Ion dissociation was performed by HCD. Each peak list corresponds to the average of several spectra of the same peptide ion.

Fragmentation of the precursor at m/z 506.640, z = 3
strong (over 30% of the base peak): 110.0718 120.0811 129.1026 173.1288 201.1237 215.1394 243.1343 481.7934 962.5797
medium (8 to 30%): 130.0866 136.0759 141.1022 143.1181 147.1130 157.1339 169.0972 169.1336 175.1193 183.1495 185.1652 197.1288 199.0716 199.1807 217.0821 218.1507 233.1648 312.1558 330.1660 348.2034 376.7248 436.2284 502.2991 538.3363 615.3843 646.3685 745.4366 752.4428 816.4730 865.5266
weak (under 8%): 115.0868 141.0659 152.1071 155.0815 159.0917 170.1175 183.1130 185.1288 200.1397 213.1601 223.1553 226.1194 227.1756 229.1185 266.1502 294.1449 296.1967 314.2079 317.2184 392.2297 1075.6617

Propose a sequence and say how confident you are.
LESLLPLHLGQVAK
Confidence: confident

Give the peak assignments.
- 215.1394: a2
- 962.5797: y9
- 201.1237: y2-NH3
- 243.1343: b2
- 481.7934: y9²⁺
- 129.1026: y1-H2O
- 110.0718: immonium H
- 752.4428: y7
- 147.1130: y1
- 312.1558: b3-H2O
- 615.3843: y6
- 502.2991: y5
- 436.2284: internal HLGQ
- 376.7248: y7²⁺
- 130.0866: y1-NH3
- 330.1660: b3
- 218.1507: y2
- 538.3363: y10²⁺
- 646.3685: internal PLHLGQ
- 199.1807: internal LL-CO
- 348.2034: internal PLH
- 865.5266: y8
- 199.0716: internal ES-H2O
- 217.0821: internal ES
- 314.2079: internal SLL
- 227.1756: internal LL
- 200.1397: y2-H2O
- 1075.6617: y10
- 317.2184: y3
- 296.1967: internal SLL-H2O

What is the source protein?
Siroheme synthase (cysG, P0AEA8), residues 143 to 156.

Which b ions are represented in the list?
b2 and b3.

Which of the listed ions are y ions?
y1, y2, y3, y5, y6, y7, y8, y9 and y10.